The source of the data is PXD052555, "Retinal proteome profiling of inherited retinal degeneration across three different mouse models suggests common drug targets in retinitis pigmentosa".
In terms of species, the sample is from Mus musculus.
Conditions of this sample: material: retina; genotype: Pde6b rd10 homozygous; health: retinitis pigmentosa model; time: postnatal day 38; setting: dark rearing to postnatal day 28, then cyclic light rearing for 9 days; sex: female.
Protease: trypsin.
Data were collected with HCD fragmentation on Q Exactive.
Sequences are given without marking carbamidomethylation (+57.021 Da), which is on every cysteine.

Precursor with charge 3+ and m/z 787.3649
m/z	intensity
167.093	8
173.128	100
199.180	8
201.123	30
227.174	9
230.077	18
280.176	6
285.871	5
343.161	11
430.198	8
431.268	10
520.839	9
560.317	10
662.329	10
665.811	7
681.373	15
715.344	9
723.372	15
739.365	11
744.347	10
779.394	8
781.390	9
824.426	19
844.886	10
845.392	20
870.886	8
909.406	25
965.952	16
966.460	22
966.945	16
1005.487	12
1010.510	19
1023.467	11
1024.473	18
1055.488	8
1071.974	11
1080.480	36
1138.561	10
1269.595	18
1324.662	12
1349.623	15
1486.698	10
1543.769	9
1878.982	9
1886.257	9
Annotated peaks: 173.128 is a_2, 201.123 is b_2, 230.077 is internal ND, 343.161 is internal NDL, 430.198 is b_4, 431.268 is y_3, 560.317 is y_4, 662.329 is y_10++, 723.372 is y_5, 824.426 is y_6, 844.886 is y_13++, 909.406 is y_14++, 965.952 is y_15++, 966.460 is y_15++ isotope, 1010.510 is y_7, 1023.467 is y_16++, 1071.974 is y_17-NH3++, 1080.480 is y_17++, 1138.561 is y_8, 1486.698 is y_11
Top hit: TVNDLEDSYGQQWTYEQRK
Probability: 0.99
PTMs: none; Chemical formula: C102H150N28O37; Calculated mass: 2359.0717 Da; Error: +0.5 ppm; Intensity explained: 60%; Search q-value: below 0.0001; Protein's organism: Mus musculus; Measured neutral mass: 2359.073 Da